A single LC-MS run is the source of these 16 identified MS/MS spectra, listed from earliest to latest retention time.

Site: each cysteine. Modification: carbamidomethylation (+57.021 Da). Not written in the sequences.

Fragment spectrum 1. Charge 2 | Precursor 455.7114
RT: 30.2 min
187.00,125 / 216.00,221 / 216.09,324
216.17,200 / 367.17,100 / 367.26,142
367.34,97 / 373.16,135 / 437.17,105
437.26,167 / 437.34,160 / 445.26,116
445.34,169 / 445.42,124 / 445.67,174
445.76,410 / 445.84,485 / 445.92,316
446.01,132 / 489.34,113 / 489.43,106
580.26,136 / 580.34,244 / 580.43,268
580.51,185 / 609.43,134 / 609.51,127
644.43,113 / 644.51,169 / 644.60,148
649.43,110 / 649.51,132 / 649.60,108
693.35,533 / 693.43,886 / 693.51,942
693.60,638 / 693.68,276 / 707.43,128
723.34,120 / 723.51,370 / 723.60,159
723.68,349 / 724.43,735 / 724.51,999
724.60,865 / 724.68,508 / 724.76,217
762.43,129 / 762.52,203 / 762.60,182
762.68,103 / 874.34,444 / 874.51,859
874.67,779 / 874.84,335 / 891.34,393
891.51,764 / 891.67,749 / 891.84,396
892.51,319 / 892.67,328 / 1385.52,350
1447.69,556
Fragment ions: y3 (367.26), y5 (609.43), y6 (724.51), b2 (187.00), b6 (707.43)
Best candidate: GEDELYGK, 90%
Theoretical neutral mass: 909.4080 Da
Measured neutral mass: 909.408 Da

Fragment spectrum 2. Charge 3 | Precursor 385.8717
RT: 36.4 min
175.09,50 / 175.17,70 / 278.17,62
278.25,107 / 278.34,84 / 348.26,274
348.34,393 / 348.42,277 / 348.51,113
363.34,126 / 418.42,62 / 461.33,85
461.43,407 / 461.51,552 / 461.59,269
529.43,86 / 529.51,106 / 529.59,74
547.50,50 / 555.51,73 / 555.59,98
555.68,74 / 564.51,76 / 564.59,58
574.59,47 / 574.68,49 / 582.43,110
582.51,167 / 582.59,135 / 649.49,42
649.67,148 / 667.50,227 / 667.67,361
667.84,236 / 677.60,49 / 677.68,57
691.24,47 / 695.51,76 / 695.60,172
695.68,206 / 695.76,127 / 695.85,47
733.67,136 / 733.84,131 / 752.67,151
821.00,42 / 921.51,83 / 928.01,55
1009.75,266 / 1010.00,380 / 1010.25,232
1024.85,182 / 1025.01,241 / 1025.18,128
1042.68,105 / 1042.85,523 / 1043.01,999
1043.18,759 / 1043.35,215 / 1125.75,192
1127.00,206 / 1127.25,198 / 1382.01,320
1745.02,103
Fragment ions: y3 (348.34), y3^2 (175.09), y4 (461.51), y5 (574.68), y9 (1043.01), b5 (582.51), b6 (695.68), b9 (1009.75), b5-18 (564.51), b6-18 (677.68)
Best candidate: IDHESLINSK, 90%
Theoretical neutral mass: 1154.5932 Da
Measured neutral mass: 1154.593 Da

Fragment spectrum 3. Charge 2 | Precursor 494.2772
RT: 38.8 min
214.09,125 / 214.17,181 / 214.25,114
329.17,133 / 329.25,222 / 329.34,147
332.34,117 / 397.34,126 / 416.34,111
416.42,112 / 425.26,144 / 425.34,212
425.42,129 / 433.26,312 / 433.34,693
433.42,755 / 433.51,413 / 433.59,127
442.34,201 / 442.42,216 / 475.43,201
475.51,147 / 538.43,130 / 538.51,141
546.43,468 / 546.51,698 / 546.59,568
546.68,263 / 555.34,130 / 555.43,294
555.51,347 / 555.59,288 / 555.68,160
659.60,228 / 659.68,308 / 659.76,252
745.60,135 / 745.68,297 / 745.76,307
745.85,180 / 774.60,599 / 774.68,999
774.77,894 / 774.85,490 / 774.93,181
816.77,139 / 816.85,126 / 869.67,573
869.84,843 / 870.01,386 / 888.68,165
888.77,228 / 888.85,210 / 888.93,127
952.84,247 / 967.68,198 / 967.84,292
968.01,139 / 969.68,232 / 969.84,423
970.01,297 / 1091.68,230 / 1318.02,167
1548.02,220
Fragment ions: y3 (332.34), y4 (433.42), y5 (546.51), y6 (659.68), y7 (774.68), y8 (888.77), b2 (214.17), b3 (329.25), b4 (442.42), b5 (555.51), y4-17 (416.42), b4-17 (425.34), b5-17 (538.51)
Best candidate: VNDLITANK, 90%
Theoretical neutral mass: 986.5397 Da
Measured neutral mass: 986.540 Da

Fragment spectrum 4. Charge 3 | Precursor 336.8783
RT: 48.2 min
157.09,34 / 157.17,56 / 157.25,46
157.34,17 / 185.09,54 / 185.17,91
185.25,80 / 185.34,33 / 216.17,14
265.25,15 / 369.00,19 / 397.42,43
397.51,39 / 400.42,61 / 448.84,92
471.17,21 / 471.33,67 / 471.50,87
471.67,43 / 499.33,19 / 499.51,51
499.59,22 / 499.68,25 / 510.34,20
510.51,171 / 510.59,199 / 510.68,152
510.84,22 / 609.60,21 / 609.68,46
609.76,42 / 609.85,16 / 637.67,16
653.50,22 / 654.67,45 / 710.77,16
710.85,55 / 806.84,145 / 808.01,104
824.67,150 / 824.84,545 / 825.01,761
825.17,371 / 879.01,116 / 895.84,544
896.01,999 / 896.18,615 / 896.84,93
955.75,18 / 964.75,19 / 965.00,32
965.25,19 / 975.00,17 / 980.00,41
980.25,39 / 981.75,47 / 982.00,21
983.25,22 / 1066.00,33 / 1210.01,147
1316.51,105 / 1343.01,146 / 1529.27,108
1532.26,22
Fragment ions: y3 (397.42), y4 (510.59), y5 (609.68), y6 (710.85), y7 (824.84), y8 (896.01), b2 (185.17), b4 (400.42), b5 (499.51), y7-18 (806.84), a2 (157.25), a5 (471.50)
Best candidate: IANTVIHIK, 90%
Theoretical neutral mass: 1007.6128 Da
Measured neutral mass: 1007.613 Da

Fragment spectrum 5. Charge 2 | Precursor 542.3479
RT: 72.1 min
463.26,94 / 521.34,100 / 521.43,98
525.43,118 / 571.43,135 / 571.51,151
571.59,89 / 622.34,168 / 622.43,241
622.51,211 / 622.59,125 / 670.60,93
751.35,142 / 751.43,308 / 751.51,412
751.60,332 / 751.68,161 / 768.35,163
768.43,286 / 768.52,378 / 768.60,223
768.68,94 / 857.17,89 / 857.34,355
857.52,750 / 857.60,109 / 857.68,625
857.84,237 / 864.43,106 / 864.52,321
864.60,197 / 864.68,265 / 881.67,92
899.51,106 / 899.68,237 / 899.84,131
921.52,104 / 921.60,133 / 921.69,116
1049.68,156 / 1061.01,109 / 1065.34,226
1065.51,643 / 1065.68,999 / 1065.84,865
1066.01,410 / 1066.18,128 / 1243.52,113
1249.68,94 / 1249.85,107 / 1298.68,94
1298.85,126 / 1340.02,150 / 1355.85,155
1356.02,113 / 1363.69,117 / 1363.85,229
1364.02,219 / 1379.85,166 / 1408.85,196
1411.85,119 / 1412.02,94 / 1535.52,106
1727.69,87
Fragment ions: y5 (571.51), y6 (670.60), y8 (899.68)
Best candidate: LATQVALVLR, 90%
Theoretical neutral mass: 1082.6812 Da
Measured neutral mass: 1082.681 Da

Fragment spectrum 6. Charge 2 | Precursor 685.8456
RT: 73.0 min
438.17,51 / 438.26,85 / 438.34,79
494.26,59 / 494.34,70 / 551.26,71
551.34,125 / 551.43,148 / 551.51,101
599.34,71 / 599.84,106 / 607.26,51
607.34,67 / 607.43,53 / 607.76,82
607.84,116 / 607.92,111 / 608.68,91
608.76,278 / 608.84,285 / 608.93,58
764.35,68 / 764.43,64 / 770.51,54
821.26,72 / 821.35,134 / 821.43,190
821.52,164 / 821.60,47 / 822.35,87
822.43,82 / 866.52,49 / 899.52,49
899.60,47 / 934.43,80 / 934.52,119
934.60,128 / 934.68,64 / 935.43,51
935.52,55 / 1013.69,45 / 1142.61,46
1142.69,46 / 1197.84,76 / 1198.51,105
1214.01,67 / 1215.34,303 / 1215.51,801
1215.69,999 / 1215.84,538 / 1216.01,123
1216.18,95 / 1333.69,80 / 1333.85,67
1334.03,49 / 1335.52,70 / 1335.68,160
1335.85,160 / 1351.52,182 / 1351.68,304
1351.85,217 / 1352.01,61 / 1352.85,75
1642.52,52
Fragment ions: y4 (494.34), y5 (607.34), y6 (770.51), y7 (899.52), y8 (1013.69), y9 (1142.61), b6 (764.35)
Best candidate: IDENEYITFVK, 90%
Theoretical neutral mass: 1369.6765 Da
Measured neutral mass: 1369.677 Da

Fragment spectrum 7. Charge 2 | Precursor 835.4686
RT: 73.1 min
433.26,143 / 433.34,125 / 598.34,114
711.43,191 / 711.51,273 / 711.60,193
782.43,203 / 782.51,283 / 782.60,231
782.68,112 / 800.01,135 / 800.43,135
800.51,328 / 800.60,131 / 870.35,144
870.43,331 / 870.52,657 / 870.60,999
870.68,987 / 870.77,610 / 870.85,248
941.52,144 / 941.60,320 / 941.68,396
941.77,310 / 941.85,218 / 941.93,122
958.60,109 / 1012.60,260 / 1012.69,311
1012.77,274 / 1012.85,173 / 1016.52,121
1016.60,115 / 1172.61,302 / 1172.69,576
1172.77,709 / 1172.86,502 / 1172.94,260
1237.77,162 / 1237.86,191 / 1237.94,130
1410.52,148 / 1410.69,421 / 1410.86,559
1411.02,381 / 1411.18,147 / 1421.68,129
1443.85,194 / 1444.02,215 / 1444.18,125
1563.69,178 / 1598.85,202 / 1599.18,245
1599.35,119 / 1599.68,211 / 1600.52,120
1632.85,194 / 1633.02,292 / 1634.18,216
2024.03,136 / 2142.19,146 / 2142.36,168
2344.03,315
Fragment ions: y4 (433.26), y8 (870.60), y9 (941.68), y10 (1012.69), y11 (1172.77), y14 (1444.02), b8 (800.51), b12 (1237.86), b7-18 (711.51), b8-18 (782.51)
Best candidate: LIASICAAPQVIGQTK, 90%
Theoretical neutral mass: 1668.9233 Da
Measured neutral mass: 1668.923 Da

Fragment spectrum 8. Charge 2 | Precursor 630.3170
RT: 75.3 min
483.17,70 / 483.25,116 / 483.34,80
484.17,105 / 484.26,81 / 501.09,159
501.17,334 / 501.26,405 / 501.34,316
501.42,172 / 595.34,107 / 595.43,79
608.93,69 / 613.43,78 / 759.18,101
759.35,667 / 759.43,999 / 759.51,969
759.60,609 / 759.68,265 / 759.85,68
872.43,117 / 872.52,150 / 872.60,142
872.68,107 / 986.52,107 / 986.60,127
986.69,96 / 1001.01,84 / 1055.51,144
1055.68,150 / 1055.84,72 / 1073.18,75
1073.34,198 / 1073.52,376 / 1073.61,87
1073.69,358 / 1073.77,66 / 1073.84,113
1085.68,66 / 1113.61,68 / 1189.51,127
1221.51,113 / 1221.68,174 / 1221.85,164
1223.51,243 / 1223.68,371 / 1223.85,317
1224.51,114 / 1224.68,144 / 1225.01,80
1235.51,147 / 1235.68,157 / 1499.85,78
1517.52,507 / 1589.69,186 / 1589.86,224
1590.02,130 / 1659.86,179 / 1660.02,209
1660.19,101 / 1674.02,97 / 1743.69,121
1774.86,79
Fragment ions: y6 (759.43), y7 (872.52), y8 (986.60), y9 (1073.52), b5 (501.26), b10 (1113.61), y9-18 (1055.68), b5-18 (483.25), a10 (1085.68)
Best candidate: DASNLPWSELK, 90%
Theoretical neutral mass: 1258.6194 Da
Measured neutral mass: 1258.619 Da

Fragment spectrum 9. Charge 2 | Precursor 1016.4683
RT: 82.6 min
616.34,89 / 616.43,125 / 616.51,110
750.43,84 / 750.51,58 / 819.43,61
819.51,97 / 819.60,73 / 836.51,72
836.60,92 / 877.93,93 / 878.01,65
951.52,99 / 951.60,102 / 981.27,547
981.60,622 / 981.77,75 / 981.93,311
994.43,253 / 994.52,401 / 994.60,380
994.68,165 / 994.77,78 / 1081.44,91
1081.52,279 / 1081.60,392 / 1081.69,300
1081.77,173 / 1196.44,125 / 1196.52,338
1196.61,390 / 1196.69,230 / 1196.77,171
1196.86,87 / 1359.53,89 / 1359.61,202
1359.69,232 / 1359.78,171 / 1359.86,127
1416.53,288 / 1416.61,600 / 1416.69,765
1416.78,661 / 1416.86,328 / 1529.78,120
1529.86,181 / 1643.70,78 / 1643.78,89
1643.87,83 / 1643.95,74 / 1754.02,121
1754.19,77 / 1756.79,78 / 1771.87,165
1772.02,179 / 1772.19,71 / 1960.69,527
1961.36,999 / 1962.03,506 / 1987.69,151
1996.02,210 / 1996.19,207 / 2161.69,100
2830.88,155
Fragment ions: y6 (750.43), y8 (994.52), y9 (1081.60), y10 (1196.61), y11 (1359.69), y12 (1416.69), y13 (1529.86), y14 (1643.78), y15 (1772.02), b5 (616.43), b7 (836.60), b8 (951.60), b15 (1756.79), b7-17 (819.51)
Best candidate: FLQNLGYDSPFSEEETR, 90%
Theoretical neutral mass: 2030.9222 Da
Measured neutral mass: 2030.922 Da

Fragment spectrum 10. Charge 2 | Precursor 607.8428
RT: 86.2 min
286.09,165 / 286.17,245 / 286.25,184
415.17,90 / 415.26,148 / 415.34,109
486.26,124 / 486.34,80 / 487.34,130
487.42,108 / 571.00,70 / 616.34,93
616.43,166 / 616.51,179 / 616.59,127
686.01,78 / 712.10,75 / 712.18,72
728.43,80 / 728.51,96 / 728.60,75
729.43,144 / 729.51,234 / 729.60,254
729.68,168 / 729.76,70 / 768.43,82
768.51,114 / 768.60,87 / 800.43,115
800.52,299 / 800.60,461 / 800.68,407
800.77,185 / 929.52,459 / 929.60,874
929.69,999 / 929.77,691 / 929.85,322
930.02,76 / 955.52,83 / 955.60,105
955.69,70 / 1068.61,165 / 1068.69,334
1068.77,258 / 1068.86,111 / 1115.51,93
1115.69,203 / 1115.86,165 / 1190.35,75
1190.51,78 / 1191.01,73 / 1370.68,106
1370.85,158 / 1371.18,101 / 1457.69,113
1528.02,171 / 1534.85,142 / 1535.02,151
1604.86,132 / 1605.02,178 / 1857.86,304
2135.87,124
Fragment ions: y4 (487.34), y5 (616.51), y6 (729.60), y7 (800.60), y8 (929.69), y9 (1115.69), b2 (286.17), b3 (415.26), b4 (486.26), b6 (728.51), b8 (955.60), b9 (1068.69)
Best candidate: VWEALEQVIK, 90%
Theoretical neutral mass: 1213.6707 Da
Measured neutral mass: 1213.671 Da

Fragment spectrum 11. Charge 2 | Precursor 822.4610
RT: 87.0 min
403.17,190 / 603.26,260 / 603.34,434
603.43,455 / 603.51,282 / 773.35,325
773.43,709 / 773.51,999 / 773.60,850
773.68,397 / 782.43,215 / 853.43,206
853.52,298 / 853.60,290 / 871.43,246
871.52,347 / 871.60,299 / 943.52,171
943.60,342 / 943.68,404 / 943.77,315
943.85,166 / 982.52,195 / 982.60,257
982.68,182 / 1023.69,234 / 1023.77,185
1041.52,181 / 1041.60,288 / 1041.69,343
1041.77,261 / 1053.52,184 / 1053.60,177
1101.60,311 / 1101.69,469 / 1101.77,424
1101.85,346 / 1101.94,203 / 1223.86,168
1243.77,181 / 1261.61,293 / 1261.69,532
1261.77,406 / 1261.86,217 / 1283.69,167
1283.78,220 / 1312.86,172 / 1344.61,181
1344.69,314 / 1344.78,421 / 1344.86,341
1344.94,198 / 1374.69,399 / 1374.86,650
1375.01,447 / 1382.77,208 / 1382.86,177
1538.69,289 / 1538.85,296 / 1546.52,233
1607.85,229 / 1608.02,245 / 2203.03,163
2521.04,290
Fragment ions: y4 (403.17), y6 (603.43), y8 (773.51), y10 (943.68), y12 (1101.69), y13 (1261.69), y14 (1374.86), b9 (871.52), b11 (1041.69), b14 (1312.86), y13-18 (1243.77), b9-18 (853.52), b11-18 (1023.69), b13-18 (1223.86)
Best candidate: GIVICGTGIGISIAANK, 99%
Theoretical neutral mass: 1642.9076 Da
Measured neutral mass: 1642.907 Da

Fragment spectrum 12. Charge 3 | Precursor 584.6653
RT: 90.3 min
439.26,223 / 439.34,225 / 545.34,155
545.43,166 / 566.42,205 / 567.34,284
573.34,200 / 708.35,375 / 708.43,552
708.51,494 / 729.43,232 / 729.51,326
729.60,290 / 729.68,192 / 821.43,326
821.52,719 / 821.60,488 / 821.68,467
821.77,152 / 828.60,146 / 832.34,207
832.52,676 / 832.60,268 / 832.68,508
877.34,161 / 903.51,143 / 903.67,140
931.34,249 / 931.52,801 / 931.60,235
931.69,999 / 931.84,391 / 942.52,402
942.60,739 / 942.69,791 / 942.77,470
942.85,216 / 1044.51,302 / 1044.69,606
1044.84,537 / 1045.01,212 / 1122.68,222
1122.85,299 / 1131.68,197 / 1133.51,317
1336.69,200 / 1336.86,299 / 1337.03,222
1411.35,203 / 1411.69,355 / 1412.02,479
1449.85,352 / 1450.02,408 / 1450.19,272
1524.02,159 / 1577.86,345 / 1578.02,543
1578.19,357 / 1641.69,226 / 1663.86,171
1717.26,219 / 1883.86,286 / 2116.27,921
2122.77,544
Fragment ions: y4 (545.43), y5 (708.43), y6 (821.52), b8 (832.52), b9 (931.69), b10 (1044.69), b12 (1336.86), b13 (1450.02), b14 (1578.02), y7-17 or a9 (903.67)
Best candidate: VHAISPNLVIYELQR, 90%
Theoretical neutral mass: 1750.9730 Da
Measured neutral mass: 1750.974 Da

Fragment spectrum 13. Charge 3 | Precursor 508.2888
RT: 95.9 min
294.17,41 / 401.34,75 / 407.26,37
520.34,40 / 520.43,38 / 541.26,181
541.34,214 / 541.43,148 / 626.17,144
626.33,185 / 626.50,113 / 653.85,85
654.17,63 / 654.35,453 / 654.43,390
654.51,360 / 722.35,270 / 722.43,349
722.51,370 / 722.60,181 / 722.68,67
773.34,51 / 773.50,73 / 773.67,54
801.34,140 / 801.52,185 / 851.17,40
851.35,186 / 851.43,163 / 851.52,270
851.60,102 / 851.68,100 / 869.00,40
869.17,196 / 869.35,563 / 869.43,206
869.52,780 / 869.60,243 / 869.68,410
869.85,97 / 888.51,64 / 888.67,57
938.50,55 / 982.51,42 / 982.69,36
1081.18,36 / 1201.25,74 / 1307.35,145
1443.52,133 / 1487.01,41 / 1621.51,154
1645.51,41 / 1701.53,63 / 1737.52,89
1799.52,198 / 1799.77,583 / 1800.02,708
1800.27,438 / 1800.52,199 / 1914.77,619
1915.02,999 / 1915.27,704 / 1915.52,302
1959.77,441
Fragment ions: y2 (294.17), y3 (407.26), y4 (520.34), y6 (722.51), y7 (869.52), y8 (982.51), y11^2 (653.85), b7 (801.52), b7^2 (401.34), b8 (888.51), y7-18 (851.52), b5 or y9^2 (541.26)
Best candidate: SEKPVIFSDLIFK, 90%
Theoretical neutral mass: 1521.8443 Da
Measured neutral mass: 1521.845 Da

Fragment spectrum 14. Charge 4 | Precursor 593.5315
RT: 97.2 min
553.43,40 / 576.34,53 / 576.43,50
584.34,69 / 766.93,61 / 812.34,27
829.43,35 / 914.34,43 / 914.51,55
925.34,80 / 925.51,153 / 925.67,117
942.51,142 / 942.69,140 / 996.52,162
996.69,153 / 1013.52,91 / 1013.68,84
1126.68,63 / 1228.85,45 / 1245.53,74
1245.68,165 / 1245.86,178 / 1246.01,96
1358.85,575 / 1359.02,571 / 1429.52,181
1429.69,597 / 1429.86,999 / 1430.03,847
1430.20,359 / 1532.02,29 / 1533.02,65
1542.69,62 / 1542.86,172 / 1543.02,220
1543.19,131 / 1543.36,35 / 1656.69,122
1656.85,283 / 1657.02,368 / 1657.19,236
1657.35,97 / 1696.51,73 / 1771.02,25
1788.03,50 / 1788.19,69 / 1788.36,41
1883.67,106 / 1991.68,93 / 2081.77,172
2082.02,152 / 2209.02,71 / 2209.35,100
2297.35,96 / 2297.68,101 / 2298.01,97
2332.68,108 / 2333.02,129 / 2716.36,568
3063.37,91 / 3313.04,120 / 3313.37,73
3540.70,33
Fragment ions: y9 (1245.86), y10 (1358.85), y11 (1429.86), y12 (1543.02), y13 (1657.02), y13^3 (553.43), y14 (1788.19), b5 (584.34), b8 (942.51), b9 (1013.52), b10 (1126.68), y9-17 (1228.85), y14-17 (1771.02), b7-17 (812.34), b8-17 (925.51), b9-17 (996.52), a8 (914.51)
Best candidate: YHDPAMNLAIEEYLTYHYK, 90%
Theoretical neutral mass: 2370.0991 Da
Measured neutral mass: 2370.097 Da

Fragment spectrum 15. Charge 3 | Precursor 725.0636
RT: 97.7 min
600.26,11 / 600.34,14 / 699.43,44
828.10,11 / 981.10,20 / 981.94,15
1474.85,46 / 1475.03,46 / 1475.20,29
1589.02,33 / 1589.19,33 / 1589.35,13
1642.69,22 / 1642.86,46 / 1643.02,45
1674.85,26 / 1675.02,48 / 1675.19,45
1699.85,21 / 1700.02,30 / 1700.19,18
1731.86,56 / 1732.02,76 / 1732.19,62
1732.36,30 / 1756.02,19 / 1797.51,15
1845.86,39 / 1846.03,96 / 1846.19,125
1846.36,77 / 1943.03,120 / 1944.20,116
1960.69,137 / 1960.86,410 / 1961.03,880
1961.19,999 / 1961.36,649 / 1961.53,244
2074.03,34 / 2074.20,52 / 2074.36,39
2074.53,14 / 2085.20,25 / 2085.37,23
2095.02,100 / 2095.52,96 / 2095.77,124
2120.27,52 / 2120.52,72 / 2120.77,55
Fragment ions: y5 (600.34), y12 (1475.03), y14 (1675.02), y15 (1732.02), y16 (1846.19), y17 (1961.19), y17^2 (981.10), y18 (2074.20), b7 (699.43), y17-18 (1943.03), y17-18 isotope (1944.20)
Best candidate: VIDNGSLYLDLLEKPENLK, 90%
Theoretical neutral mass: 2172.1678 Da
Measured neutral mass: 2172.169 Da

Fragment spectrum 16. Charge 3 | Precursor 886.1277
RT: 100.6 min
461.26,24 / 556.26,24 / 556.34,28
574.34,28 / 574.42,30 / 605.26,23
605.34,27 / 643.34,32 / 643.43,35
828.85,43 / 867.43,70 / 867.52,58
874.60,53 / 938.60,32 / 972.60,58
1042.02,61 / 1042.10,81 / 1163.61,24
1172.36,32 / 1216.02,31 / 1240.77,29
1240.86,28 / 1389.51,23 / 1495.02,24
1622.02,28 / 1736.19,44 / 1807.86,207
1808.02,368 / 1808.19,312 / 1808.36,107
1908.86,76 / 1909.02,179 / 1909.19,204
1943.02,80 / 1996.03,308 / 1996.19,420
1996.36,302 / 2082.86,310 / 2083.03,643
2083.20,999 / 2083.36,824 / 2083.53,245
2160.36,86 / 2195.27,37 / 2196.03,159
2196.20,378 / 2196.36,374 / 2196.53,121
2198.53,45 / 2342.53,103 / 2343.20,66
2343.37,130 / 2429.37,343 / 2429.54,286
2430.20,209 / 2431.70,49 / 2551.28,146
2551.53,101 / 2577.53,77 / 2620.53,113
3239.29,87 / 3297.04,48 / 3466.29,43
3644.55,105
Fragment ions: y16 (1808.02), y17 (1909.19), y18 (1996.19), y19 (2083.20), y19^2 (1042.10), y20 (2196.20), y21 (2343.20), y21^2 (1172.36), y22^2 (1216.02), b4 (461.26), b5 (574.42), b6-18 (643.43)
Best candidate: LLSFLSSTGQEACEVAYINALNKK, 90%
Theoretical neutral mass: 2655.3578 Da
Measured neutral mass: 2655.361 Da

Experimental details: The study's record names Mycoplasmoides genitalium G37 and Mycoplasma mycoides subsp. capri str. GM12. The peptides come from proteins digested with trypsin. Measurements were performed with LTQ Orbitrap Velos Pro as the instrument. Fragment tolerance: 0.5 m/z.